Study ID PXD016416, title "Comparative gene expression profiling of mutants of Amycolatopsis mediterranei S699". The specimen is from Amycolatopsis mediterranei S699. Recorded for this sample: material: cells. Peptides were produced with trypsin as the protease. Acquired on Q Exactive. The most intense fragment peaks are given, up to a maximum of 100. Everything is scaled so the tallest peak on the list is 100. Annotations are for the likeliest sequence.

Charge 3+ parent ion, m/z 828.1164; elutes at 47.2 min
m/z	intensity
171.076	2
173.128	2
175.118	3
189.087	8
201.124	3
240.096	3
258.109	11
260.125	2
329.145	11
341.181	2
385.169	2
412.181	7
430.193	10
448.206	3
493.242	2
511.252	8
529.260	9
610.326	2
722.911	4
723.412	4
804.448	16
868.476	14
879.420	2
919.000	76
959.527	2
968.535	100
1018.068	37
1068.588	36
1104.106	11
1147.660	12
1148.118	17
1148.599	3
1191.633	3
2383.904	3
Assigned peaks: y1 +R (175.118); y13++ (722.911); y14++ +Y (804.448); y15++ +Q (868.476); y16++ +T (919.000); y17++ +V (968.535); y18++ +V (1018.068); y19++ +T (1068.588); y20++ +A (1104.106); b2 +TS (189.087); b5 +SAT (448.206); y17-H2O++ (959.527); b2-H2O (171.076); b3-H2O (258.109); b4-H2O (329.145); b5-H2O (430.193); b6-H2O (529.260); internal TV-CO (173.128); internal TV (201.124); internal SAT (260.125); y13++ isotope (723.412)
Peptide matches:
  TSSATVVTQYTGLSVSQLSQLRR, probable
PTMs: none
Formula: C105H180N32O37
Theoretical neutral mass: 2481.3187 Da
Bonds covered: 10 of 22
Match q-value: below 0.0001
Species: Amycolatopsis mediterranei
Precursor neutral mass: 2481.327 Da
Residues whose order the peaks leave open: T1-S2, T11-R22